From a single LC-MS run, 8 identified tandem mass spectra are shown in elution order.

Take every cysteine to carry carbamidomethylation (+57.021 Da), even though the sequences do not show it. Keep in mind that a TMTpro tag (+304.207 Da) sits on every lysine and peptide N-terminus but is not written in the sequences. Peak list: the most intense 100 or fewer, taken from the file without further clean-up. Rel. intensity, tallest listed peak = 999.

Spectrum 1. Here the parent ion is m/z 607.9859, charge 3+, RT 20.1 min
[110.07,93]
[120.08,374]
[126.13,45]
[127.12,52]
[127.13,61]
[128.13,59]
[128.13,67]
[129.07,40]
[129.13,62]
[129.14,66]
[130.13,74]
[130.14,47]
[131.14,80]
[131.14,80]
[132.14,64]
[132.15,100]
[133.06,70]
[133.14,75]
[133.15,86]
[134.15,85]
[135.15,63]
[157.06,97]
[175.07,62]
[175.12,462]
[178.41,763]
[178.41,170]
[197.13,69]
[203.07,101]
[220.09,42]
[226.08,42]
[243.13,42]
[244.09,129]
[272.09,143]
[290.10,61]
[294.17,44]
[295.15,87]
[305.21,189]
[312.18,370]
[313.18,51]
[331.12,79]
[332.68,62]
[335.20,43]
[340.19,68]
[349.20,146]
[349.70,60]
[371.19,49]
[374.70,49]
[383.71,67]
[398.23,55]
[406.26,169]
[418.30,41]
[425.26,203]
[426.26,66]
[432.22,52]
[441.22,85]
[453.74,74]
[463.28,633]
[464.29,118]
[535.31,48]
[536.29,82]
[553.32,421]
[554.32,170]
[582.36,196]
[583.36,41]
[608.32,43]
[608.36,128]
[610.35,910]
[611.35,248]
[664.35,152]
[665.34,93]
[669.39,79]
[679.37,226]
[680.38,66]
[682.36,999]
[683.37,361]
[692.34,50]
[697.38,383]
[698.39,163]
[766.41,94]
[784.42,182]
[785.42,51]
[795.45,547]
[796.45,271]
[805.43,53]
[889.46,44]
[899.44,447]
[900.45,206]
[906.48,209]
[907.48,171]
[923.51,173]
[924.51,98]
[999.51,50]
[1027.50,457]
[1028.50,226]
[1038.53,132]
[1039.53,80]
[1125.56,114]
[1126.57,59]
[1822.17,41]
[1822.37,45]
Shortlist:
* TGFSSDQIEQLHR (almost certain)
Mods: only the fixed ones | Theoretical neutral mass: 1820.9342 Da | Mass error: +0.9 ppm | Source protein: Calcineurin B homologous protein 3 (TESC, Q96BS2) | Residues: 18-30
Peak assignments:
110.07  immonium H
120.08  immonium F
126.13  reporter ion
127.12  reporter ion
127.13  reporter ion
128.13  reporter ion
128.13  reporter ion
129.13  reporter ion
129.14  reporter ion
130.13  reporter ion
130.14  reporter ion
131.14  reporter ion
131.14  reporter ion
132.14  reporter ion
132.15  reporter ion
133.14  reporter ion
133.15  reporter ion
134.15  reporter ion
135.15  reporter ion
157.06  int(SS-H2O)
175.07  int(SS)
175.12  y1
203.07  int(SD)
243.13  int(IE)
244.09  int(DQ)
272.09  int(SSD-H2O)
290.10  int(SSD)
294.17  y2-H2O
295.15  y2-NH3
305.21  intact tag
312.18  y2
313.18  y2 isotope
331.12  int(SDQ)
332.68  y5-H2O++
371.19  int(QIE)
398.23  y6++
406.26  b1
425.26  y3
426.26  y3 isotope
453.74  y7-NH3++
463.28  b2
464.29  b2 isotope
535.31  y4-H2O
536.29  y4-NH3
553.32  y4
554.32  y4 isotope
582.36  a3
583.36  a3 isotope
610.35  b3
611.35  b3 isotope
664.35  y5-H2O
665.34  y5-NH3
669.39  a4
679.37  b4-H2O
680.38  b4-H2O isotope
682.36  y5
683.37  y5 isotope
697.38  b4
698.39  b4 isotope
766.41  b5-H2O
784.42  b5
785.42  b5 isotope
795.45  y6
796.45  y6 isotope
899.44  b6
900.45  b6 isotope
906.48  y7-NH3
907.48  y7-NH3 isotope
923.51  y7
924.51  y7 isotope
999.51  a7
1027.50  b7
1028.50  b7 isotope
1038.53  y8
1039.53  y8 isotope
1125.56  y9
1126.57  y9 isotope

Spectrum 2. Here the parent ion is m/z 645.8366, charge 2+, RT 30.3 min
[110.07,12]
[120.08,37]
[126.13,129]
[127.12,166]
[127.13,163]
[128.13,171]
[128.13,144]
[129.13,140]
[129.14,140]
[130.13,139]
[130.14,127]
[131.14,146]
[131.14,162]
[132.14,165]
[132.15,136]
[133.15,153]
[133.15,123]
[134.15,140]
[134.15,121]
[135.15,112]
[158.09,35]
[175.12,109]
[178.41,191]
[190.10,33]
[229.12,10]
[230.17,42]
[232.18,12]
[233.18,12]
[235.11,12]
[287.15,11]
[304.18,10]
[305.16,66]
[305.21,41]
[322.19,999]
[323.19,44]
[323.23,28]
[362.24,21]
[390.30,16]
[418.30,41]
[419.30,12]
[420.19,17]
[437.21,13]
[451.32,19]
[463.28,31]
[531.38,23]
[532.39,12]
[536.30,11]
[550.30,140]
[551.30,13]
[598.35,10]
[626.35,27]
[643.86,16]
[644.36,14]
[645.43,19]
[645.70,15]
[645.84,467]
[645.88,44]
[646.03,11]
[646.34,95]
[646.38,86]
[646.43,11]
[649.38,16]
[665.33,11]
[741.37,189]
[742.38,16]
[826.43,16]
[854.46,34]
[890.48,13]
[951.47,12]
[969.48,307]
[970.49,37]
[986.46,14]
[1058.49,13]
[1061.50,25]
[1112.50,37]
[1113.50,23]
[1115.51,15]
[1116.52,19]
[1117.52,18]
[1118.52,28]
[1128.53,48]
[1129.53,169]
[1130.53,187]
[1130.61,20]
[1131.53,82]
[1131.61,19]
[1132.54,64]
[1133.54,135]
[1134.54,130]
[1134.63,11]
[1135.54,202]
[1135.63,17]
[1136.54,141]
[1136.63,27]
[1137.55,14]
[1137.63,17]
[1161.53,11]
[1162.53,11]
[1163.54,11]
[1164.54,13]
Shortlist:
* GTYDLDFR (almost certain)
Mods: only the fixed ones | Theoretical neutral mass: 1289.6577 Da | Mass error: +0.8 ppm | Source protein: RNA-binding protein 6 (RBM6, P78332) | Residues: 179-186
Peak assignments:
120.08  immonium F
126.13  reporter ion
127.12  reporter ion
127.13  reporter ion
128.13  reporter ion
128.13  reporter ion
129.13  reporter ion
129.14  reporter ion
130.13  reporter ion
130.14  reporter ion
131.14  reporter ion
131.14  reporter ion
132.14  reporter ion
132.15  reporter ion
133.15  reporter ion
133.15  reporter ion
134.15  reporter ion
134.15  reporter ion
135.15  reporter ion
158.09  y1-NH3
175.12  y1
229.12  int(DL)
304.18  y2-H2O
305.16  y2-NH3
305.21  intact tag
322.19  y2
323.19  y2 isotope
362.24  b1
420.19  y3-NH3
437.21  y3
463.28  b2
550.30  y4
551.30  y4 isotope
598.35  a3
626.35  b3
645.84  prec++
646.34  prec++ isotope
665.33  y5
741.37  b4
742.38  b4 isotope
854.46  b5
951.47  b6-H2O
969.48  b6
970.49  b6 isotope

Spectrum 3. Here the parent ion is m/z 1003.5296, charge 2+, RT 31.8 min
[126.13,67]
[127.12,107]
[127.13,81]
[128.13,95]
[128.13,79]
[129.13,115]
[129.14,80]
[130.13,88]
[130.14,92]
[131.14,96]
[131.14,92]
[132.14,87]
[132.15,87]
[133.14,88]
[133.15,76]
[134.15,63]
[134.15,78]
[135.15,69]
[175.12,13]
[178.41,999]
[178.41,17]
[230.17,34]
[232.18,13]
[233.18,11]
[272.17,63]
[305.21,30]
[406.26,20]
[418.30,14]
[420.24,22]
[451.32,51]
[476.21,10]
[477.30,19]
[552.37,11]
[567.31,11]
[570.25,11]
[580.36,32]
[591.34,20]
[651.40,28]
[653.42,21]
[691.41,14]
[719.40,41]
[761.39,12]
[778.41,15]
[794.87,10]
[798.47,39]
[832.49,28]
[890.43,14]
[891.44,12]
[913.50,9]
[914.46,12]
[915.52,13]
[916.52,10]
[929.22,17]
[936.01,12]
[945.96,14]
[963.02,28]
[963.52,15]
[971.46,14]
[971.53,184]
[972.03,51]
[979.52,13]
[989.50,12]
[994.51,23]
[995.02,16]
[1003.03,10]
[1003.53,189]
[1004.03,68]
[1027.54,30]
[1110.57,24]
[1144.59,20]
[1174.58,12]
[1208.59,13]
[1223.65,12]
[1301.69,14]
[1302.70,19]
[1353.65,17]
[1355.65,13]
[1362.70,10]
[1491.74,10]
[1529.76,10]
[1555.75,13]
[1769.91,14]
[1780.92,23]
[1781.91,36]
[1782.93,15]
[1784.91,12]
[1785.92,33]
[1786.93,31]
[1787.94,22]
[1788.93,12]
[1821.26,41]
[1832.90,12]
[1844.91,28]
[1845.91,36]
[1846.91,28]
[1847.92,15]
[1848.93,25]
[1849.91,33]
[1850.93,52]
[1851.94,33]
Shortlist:
* TANQLM[+15.9949]NDFAEK (almost certain)
Mods: oxidation on M6 | Theoretical neutral mass: 2005.0436 Da | Mass error: +0.5 ppm | Source protein: DNA repair protein RAD50 (RAD50, Q92878) | Residues: 410-421
Peak assignments:
126.13  reporter ion
127.12  reporter ion
127.13  reporter ion
128.13  reporter ion
128.13  reporter ion
129.13  reporter ion
129.14  reporter ion
130.13  reporter ion
130.14  reporter ion
131.14  reporter ion
131.14  reporter ion
132.14  reporter ion
132.15  reporter ion
133.14  reporter ion
133.15  reporter ion
134.15  reporter ion
134.15  reporter ion
135.15  reporter ion
305.21  intact tag
406.26  b1
451.32  y1
477.30  b2
580.36  y2
591.34  b3
651.40  y3
691.41  a4
719.40  b4
798.47  y4
832.49  b5
913.50  y5
915.52  b6-CH4SO
916.52  b6-CH4SO isotope
971.53  prec-CH4SO++
972.03  prec-CH4SO++ isotope
979.52  b6
1003.53  prec++
1004.03  prec++ isotope
1027.54  y6
1110.57  y7-CH4SO
1144.59  b8-CH4SO
1174.58  y7
1208.59  b8
1223.65  y8-CH4SO
1355.65  b9
1362.70  b10-CH4SO
1491.74  b11-CH4SO
1529.76  y10
1555.75  b11

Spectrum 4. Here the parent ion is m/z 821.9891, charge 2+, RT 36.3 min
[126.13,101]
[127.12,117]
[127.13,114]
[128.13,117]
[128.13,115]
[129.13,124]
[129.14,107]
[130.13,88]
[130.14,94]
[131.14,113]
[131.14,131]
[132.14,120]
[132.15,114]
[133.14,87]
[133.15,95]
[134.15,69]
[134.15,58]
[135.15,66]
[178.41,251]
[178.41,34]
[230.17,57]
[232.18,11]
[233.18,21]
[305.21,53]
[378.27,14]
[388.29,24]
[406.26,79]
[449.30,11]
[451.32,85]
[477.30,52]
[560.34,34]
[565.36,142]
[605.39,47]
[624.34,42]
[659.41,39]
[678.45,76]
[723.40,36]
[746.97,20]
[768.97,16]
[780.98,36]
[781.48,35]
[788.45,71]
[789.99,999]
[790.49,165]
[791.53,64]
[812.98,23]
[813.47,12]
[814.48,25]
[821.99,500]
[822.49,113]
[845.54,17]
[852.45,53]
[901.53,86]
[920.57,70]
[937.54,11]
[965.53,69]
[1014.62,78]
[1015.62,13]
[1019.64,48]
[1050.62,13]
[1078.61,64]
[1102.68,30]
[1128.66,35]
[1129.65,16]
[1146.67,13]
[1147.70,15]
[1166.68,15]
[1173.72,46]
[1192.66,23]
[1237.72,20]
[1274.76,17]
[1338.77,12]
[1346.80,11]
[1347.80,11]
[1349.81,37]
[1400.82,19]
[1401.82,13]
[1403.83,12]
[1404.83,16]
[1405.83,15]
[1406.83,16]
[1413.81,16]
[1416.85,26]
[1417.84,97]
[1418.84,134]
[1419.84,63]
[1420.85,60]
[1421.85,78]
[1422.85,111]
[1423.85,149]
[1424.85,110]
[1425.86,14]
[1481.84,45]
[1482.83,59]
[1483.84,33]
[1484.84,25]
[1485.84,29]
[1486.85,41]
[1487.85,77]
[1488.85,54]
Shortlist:
* TAM[+15.9949]VELINK (almost certain)
Mods: oxidation on M3 | Theoretical neutral mass: 1641.9621 Da | Mass error: +1.0 ppm | Source protein: Conserved oligomeric Golgi complex subunit 2 (COG2, Q14746) | Residues: 58-66
Peak assignments:
126.13  reporter ion
127.12  reporter ion
127.13  reporter ion
128.13  reporter ion
128.13  reporter ion
129.13  reporter ion
129.14  reporter ion
130.13  reporter ion
130.14  reporter ion
131.14  reporter ion
131.14  reporter ion
132.14  reporter ion
132.15  reporter ion
133.14  reporter ion
133.15  reporter ion
134.15  reporter ion
134.15  reporter ion
135.15  reporter ion
305.21  intact tag
378.27  a1
406.26  b1
449.30  a2
451.32  y1
477.30  b2
560.34  b3-CH4SO
565.36  y2
624.34  b3
659.41  b4-CH4SO
678.45  y3
723.40  b4
788.45  b5-CH4SO
789.99  prec-CH4SO++
790.49  prec-CH4SO++ isotope
791.53  y4
812.98  prec-H2O++
813.47  prec-NH3++
821.99  prec++
822.49  prec++ isotope
852.45  b5
901.53  b6-CH4SO
920.57  y5
937.54  a6
965.53  b6
1014.62  b7-CH4SO
1015.62  b7-CH4SO isotope
1019.64  y6
1050.62  a7
1078.61  b7
1102.68  y7-CH4SO
1128.66  b8-CH4SO
1166.68  y7
1173.72  y8-CH4SO
1192.66  b8
1237.72  y8

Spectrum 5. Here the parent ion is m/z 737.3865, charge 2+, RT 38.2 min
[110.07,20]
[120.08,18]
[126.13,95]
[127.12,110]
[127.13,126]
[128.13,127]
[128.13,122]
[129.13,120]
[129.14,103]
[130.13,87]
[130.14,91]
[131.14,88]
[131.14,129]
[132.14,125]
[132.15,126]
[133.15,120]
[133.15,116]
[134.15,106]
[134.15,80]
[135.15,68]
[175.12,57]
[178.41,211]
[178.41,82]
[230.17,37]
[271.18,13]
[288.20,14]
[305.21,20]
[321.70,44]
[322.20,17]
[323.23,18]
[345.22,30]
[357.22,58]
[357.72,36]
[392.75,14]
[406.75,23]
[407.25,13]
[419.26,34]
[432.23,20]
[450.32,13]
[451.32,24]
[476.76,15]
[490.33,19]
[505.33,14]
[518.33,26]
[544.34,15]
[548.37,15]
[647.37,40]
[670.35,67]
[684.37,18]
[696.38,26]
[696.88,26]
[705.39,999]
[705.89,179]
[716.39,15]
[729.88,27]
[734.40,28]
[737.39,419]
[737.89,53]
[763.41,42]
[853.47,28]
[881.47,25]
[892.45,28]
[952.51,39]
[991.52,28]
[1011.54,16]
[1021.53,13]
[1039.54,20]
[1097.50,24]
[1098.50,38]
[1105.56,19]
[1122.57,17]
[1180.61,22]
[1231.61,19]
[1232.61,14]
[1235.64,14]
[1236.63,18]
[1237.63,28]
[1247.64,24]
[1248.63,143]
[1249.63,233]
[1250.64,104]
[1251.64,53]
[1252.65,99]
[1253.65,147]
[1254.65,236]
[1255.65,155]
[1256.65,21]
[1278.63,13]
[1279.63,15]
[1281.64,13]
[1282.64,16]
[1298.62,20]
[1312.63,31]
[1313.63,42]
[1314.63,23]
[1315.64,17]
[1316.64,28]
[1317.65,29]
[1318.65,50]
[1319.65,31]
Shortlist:
* NVESFASM[+15.9949]LR (highly likely)
Mods: oxidation on M8 | Theoretical neutral mass: 1472.7618 Da | Mass error: -2.3 ppm | Source protein: Small ribosomal subunit protein bS1m (MRPS28, Q9Y2Q9) | Residues: 76-85
Peak assignments:
120.08  immonium F
126.13  reporter ion
127.12  reporter ion
127.13  reporter ion
128.13  reporter ion
128.13  reporter ion
129.13  reporter ion
129.14  reporter ion
130.13  reporter ion
130.14  reporter ion
131.14  reporter ion
131.14  reporter ion
132.14  reporter ion
132.15  reporter ion
133.15  reporter ion
133.15  reporter ion
134.15  reporter ion
134.15  reporter ion
135.15  reporter ion
175.12  y1
271.18  y2-NH3
288.20  y2
305.21  intact tag
419.26  b1
490.33  a2
518.33  b2
647.37  b3
705.39  prec-CH4SO++
705.89  prec-CH4SO++ isotope
716.39  b4-H2O
734.40  b4
737.39  prec++
737.89  prec++ isotope
763.41  y7-CH4SO
853.47  a5
881.47  b5
892.45  y8-CH4SO
952.51  b6
991.52  y9-CH4SO
1011.54  a7
1021.53  b7-H2O
1039.54  b7
1122.57  b8-CH4SO
1281.64  b9-H2O
1282.64  b9-H2O isotope

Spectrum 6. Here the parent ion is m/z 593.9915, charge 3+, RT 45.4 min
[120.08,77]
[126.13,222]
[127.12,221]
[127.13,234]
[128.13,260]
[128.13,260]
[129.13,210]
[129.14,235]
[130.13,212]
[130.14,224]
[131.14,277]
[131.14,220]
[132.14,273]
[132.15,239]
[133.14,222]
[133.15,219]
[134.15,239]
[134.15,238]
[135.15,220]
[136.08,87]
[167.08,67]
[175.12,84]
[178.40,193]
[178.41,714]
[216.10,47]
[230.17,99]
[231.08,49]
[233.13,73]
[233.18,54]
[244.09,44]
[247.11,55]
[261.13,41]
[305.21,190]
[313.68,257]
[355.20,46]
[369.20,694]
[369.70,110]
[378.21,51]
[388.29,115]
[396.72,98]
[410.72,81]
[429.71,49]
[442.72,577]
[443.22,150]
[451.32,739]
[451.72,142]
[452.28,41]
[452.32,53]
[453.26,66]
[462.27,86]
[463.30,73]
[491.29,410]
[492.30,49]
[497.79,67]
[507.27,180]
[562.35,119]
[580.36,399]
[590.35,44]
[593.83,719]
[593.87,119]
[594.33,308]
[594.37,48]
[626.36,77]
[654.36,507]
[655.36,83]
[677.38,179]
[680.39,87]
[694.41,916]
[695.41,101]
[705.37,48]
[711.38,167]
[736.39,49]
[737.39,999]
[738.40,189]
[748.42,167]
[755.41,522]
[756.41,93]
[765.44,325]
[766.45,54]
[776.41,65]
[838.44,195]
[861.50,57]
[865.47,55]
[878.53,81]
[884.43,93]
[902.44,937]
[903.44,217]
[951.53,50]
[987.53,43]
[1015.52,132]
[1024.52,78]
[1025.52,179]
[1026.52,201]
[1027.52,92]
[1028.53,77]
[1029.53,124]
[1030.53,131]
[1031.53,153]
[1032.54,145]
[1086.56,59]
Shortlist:
* WYTM[+15.9949]LANEK (almost certain)
Mods: oxidation on M4 | Theoretical neutral mass: 1778.9522 Da | Mass error: +0.2 ppm | Source protein: SPRY domain-containing protein 4 (SPRYD4, Q8WW59) | Residues: 131-139
Peak assignments:
126.13  reporter ion
127.12  reporter ion
127.13  reporter ion
128.13  reporter ion
128.13  reporter ion
129.13  reporter ion
129.14  reporter ion
130.13  reporter ion
130.14  reporter ion
131.14  reporter ion
131.14  reporter ion
132.14  reporter ion
132.15  reporter ion
133.14  reporter ion
133.15  reporter ion
134.15  reporter ion
134.15  reporter ion
135.15  reporter ion
136.08  immonium Y
216.10  int(NE-CO)
233.13  int(M[+15.9949]L-CO)
244.09  int(NE)
261.13  int(M[+15.9949]L)
305.21  intact tag
451.32  y1
452.32  y1 isotope
463.30  a1
491.29  b1
492.30  b1 isotope
562.35  y2-H2O
580.36  y2
626.36  a2
654.36  b2
655.36  b2 isotope
677.38  y3-NH3
694.41  y3
695.41  y3 isotope
737.39  b3-H2O
738.40  b3-H2O isotope
748.42  y4-NH3
755.41  b3
756.41  b3 isotope
765.44  y4
766.45  y4 isotope
838.44  b4-CH4SO
861.50  y5-NH3
878.53  y5
884.43  b4-H2O
902.44  b4
903.44  b4 isotope
951.53  b5-CH4SO
987.53  a5
1015.52  b5
1086.56  b6

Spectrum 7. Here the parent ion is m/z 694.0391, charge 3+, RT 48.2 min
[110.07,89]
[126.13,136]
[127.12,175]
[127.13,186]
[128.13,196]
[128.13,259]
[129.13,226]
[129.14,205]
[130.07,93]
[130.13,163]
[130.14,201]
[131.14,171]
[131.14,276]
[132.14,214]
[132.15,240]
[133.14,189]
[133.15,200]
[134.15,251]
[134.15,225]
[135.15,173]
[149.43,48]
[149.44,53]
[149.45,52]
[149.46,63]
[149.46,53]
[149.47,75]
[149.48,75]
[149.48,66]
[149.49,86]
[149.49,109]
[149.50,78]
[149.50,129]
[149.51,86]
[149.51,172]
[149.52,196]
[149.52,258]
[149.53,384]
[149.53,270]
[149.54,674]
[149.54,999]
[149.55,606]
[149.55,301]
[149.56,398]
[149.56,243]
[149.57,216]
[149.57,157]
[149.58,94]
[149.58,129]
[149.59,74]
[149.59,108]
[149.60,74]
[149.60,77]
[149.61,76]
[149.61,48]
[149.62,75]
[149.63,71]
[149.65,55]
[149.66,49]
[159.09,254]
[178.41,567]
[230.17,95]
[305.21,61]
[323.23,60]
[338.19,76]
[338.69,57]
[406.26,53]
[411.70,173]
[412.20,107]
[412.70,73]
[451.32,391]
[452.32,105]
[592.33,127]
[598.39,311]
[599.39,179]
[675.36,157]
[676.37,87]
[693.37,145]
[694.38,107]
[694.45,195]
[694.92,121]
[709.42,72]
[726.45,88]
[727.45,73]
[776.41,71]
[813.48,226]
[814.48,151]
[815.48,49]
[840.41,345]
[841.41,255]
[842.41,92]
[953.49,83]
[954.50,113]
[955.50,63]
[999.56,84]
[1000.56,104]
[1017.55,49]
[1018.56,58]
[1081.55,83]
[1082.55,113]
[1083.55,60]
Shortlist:
* TGETM[+15.9949]IQWSQFK (almost certain)
Mods: oxidation on M5 | Theoretical neutral mass: 2079.0956 Da | Mass error: -0.1 ppm | Source protein: Serine/threonine-protein phosphatase 4 regulatory subunit 2 (PPP4R2, Q9NY27) | Residues: 35-46
Peak assignments:
126.13  reporter ion
127.12  reporter ion
127.13  reporter ion
128.13  reporter ion
128.13  reporter ion
129.13  reporter ion
129.14  reporter ion
130.13  reporter ion
130.14  reporter ion
131.14  reporter ion
131.14  reporter ion
132.14  reporter ion
132.15  reporter ion
133.14  reporter ion
133.15  reporter ion
134.15  reporter ion
134.15  reporter ion
135.15  reporter ion
159.09  immonium W
305.21  intact tag
406.26  b1
451.32  y1
452.32  y1 isotope
592.33  b3
598.39  y2
599.39  y2 isotope
675.36  b4-H2O
676.37  b4-H2O isotope
709.42  y3-NH3
726.45  y3
727.45  y3 isotope
776.41  b5-CH4SO
813.48  y4
814.48  y4 isotope
815.48  y4 2nd isotope
840.41  b5
841.41  b5 isotope
842.41  b5 2nd isotope
953.49  b6
999.56  y5
1000.56  y5 isotope
1017.55  b7-CH4SO
1018.56  b7-CH4SO isotope
1081.55  b7

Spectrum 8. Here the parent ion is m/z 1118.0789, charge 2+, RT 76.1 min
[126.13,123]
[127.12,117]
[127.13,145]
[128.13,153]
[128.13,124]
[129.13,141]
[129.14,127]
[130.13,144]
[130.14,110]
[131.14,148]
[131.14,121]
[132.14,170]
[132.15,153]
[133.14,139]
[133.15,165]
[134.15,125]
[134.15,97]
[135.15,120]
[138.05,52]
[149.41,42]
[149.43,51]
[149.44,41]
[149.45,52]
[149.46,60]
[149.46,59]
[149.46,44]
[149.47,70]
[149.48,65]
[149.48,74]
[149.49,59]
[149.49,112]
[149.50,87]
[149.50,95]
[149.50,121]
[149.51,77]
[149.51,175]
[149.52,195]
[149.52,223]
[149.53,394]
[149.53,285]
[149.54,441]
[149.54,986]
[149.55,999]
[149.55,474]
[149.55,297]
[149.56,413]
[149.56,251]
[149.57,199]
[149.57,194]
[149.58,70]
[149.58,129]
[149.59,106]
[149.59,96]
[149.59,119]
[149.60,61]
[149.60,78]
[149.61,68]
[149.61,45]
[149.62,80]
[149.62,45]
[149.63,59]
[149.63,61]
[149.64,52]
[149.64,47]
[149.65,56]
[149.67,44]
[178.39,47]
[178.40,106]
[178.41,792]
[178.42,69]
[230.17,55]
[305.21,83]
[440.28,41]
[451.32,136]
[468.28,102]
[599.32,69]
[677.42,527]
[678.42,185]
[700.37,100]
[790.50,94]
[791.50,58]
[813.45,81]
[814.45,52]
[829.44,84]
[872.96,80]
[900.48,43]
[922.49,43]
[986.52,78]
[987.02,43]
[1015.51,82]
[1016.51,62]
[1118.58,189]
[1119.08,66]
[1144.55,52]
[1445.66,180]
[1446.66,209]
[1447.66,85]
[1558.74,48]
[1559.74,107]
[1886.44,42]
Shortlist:
* YMTISDEWDIPEK (highly likely)
Mods: only the fixed ones | Theoretical neutral mass: 2234.1426 Da | Mass error: +0.3 ppm | Source protein: Eukaryotic translation initiation factor 3 subunit B (EIF3B, P55884) | Residues: 272-284
Peak assignments:
126.13  reporter ion
127.12  reporter ion
127.13  reporter ion
128.13  reporter ion
128.13  reporter ion
129.13  reporter ion
129.14  reporter ion
130.13  reporter ion
130.14  reporter ion
131.14  reporter ion
131.14  reporter ion
132.14  reporter ion
132.15  reporter ion
133.14  reporter ion
133.15  reporter ion
134.15  reporter ion
134.15  reporter ion
135.15  reporter ion
305.21  intact tag
440.28  a1
451.32  y1
468.28  b1
599.32  b2
677.42  y3
678.42  y3 isotope
700.37  b3
790.50  y4
791.50  y4 isotope
813.45  b4
814.45  b4 isotope
900.48  b5
1015.51  b6
1016.51  b6 isotope
1144.55  b7
1445.66  b9
1446.66  b9 isotope
1447.66  b9 2nd isotope
1558.74  b10

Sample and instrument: Source organism: Homo sapiens. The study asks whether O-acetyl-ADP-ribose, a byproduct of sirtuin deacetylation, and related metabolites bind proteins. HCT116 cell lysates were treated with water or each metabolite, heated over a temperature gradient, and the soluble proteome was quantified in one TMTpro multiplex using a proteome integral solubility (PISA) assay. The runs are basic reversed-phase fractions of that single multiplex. Experimental condition: strain: HCT116; material: cell lysate; extract: soluble fraction after 48-58 °C heat gradient; multiplexed treatments: water control, O-acetyl-ADP-ribose, ADP-ribose, nicotinamide, NAD, AMP (1 mM each). Protease: trypsin. The instrument was Orbitrap Fusion Lumos, and the fragmentation method was HCD.